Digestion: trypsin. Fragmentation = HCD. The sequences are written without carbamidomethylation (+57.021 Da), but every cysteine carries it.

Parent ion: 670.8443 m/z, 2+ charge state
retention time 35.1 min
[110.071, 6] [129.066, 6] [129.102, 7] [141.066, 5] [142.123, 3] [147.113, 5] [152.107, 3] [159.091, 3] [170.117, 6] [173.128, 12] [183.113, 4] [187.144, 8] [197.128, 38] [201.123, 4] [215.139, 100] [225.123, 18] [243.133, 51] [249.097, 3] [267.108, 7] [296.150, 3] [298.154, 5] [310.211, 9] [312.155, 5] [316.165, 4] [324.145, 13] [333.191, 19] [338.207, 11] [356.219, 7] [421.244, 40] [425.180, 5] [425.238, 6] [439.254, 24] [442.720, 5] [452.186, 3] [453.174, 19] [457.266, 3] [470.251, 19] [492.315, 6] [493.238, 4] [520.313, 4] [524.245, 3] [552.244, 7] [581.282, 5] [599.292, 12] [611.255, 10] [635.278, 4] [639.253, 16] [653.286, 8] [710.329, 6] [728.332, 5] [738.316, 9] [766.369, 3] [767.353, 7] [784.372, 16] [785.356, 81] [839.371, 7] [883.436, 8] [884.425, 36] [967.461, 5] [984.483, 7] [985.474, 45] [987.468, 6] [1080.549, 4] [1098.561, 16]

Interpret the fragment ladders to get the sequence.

Given a precursor m/z of 670.8443 and a charge of 2+, the neutral mass equals 1339.674 Da.

The y-ion series, read from the C-terminus, with a start of 19.018 (water plus a proton):
y1 147.113: +128.095 = K
y2 333.191: +186.078 = W
y3 470.251: +137.060 = H
y4 599.292: +129.041 = E
y5 728.332: +129.040 = possibly E
y6 785.356: +57.024 = G
y7 884.425: +99.069 = V
y8 985.474: +101.049 = T
y9 1098.561: +113.087 = L/I
Interval from the last y ion to the full peptide (MH+): 242.12 = a gap consistent with E + L/I, or K + N, or N + Q

We read the b series from the N-terminus, starting from a proton (1.007):
b2 243.133: +242.126 = a gap consistent with E + L/I, or K + N
b3 356.219: +113.086 = L/I
b4 457.266: +101.047 = T

From these steps alone: <242.126>LTVG<129.040>EHWK. Leu and Ile weigh the same, so both are written L.

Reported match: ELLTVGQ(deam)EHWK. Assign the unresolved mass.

EL weighs 242.127, for the gap of 242.126.
Q(deam) weighs 129.043, for the gap of 129.040.
Its calculated mass is 1339.677 Da, and the precursor gives 1339.674.

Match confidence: very high
Identified fragments:
ion	m/z
imm H	110.07
y1-H2O	129.10
y1	147.11
imm W	159.09
int. TV-CO	173.13
int. TV-H2O	183.11
int. TV	201.12
a2	215.14
b2-H2O	225.12
b2	243.13
int. EH-H2O	249.10
int. EH	267.11
int. HW-CO	296.15
y2-NH3	316.17
int. HW	324.15
y2	333.19
b3-H2O	338.21
b3	356.22
b4-H2O	439.25
y7²⁺	442.72
int. GQ(deam)EH	453.17
b4	457.27
y3	470.25
y8²⁺	493.24
y4-H2O	581.28
y4	599.29
y5-H2O	710.33
y5	728.33
y6-H2O	767.35
y6	785.36
y7	884.43
y8-H2O	967.46
y8	985.47
y9-H2O	1080.55
y9	1098.56